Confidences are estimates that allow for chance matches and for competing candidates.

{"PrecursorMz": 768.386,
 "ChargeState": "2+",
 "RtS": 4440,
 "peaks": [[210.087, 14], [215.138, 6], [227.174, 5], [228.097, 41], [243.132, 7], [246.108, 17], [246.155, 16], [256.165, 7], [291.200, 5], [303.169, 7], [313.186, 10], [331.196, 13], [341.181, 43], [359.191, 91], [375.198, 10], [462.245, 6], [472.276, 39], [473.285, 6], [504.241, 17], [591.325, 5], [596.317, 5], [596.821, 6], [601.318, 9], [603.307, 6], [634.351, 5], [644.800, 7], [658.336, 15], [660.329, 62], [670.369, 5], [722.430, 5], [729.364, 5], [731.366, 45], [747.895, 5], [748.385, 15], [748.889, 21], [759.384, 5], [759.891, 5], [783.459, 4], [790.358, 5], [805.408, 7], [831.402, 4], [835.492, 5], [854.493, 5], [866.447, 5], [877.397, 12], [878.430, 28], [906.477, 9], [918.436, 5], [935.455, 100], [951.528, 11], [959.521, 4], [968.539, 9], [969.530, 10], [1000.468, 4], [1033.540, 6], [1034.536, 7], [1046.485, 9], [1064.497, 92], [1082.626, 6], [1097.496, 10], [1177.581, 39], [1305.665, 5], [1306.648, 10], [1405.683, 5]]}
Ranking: {"[+43.0058]-TTLLEGFAGVEEAR": "99%"}
Calculated monoisotopic mass: 1534.7627 Da
Bonds covered: 11 of 13
From protein: Nuclear pore complex protein Nup214 (NUP214, P35658)
Position in protein: 770-783
Taxon: Homo sapiens
Fragment annotation: 246.16 [y2], 375.20 [y3], 504.24 [y4], 603.31 [y5], 660.33 [y6], 731.37 [y7], 878.43 [y8], 935.46 [y9], 1064.50 [y10], 1177.58 [y11], 246.11 [b2], 359.19 [b3], 472.28 [b4], 601.32 [b5], 658.34 [b6], 805.41 [b7], 918.44 [y9-NH3], 1046.49 [y10-H2O], 228.10 [b2-H2O], 341.18 [b3-H2O], 331.20 [a3], 759.38 [parent-H2O++], 215.14 [int. TL], 227.17 [int. LL], 243.13 [int. LE], 759.89 [parent-H2O++ 13C]

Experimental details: Source species: Homo sapiens. Sample details: strain: BT-474; material: cultured breast cancer cells; extract: full proteome, hydrophilic strong anion exchange fractionation; fraction: 13. The proteins underwent trypsin digestion. The fragments were produced by HCD.